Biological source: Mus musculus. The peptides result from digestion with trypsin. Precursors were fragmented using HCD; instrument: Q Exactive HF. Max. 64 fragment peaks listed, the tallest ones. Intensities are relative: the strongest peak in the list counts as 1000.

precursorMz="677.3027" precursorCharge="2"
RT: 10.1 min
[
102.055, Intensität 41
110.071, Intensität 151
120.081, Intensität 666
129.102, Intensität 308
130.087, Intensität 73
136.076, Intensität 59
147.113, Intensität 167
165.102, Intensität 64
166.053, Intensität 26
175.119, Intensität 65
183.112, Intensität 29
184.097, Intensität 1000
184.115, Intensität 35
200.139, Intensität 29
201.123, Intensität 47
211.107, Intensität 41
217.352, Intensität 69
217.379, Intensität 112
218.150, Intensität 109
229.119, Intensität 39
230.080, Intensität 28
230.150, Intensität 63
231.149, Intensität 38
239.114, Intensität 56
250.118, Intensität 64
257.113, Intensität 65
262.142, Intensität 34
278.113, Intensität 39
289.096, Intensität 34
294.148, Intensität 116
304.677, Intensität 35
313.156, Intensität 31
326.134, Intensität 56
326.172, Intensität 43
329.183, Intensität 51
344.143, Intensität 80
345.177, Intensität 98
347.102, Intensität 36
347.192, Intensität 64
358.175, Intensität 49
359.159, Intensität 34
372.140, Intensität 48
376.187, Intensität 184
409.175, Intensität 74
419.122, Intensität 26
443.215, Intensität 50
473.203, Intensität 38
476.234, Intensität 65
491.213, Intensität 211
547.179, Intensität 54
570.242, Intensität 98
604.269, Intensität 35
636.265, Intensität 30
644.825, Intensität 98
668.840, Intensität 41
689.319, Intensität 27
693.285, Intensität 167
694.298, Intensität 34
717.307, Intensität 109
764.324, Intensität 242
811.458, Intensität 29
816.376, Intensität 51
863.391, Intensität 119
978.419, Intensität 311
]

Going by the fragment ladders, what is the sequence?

The precursor ion (m/z 677.3027, charge 2+) has a neutral mass of 1352.591 Da.

The y ladder begins at 19.018 (water plus a proton) and is read from the C-terminus:
y1 147.113: +128.095 = K
y2 218.150: +71.037 = A
y3 347.192: +129.042 = E
y4 476.234: +129.042 = E
y5 636.265: +160.031 = C(+57.02)
y6 693.285: +57.020 = G
y7 764.324: +71.039 = A
y8 863.391: +99.067 = V
y9 978.419: +115.028 = D
Going from the last y ion to the whole peptide (MH+): 375.18 = a gap, left open

b series read N-terminus first; origin at a proton (1.007):
b 376.187: +375.180 = a gap, left open
b 491.213: +115.026 = D

Together the steps give [375.180 Da]DVAGC(cam)EEAK, with each open stretch written as its mass.

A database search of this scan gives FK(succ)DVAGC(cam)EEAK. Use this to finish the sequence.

The gap of 375.180 is FK(succ), calculated 375.179.
Peptide mass: 1352.592 Da (calculated).

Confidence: firm
Peak identities: 102.06 is imm(E), 120.08 is imm(F), 129.10 is y1-H2O, 130.09 is y1-NH3, 147.11 is y1, 200.14 is y2-H2O, 201.12 is y2-NH3, 218.15 is y2, 289.10 is int(AGC(cam)), 329.18 is y3-H2O, 344.14 is int(K(succ)D), 347.10 is int(GC(cam)E), 347.19 is y3, 358.18 is b2-H2O, 359.16 is b2-NH3, 376.19 is b2, 419.12 is int(C(cam)EE), 443.22 is int(K(succ)DV), 473.20 is b3-H2O, 476.23 is y4, 491.21 is b3, 636.27 is y5, 693.29 is y6, 764.32 is y7, 863.39 is y8, 978.42 is y9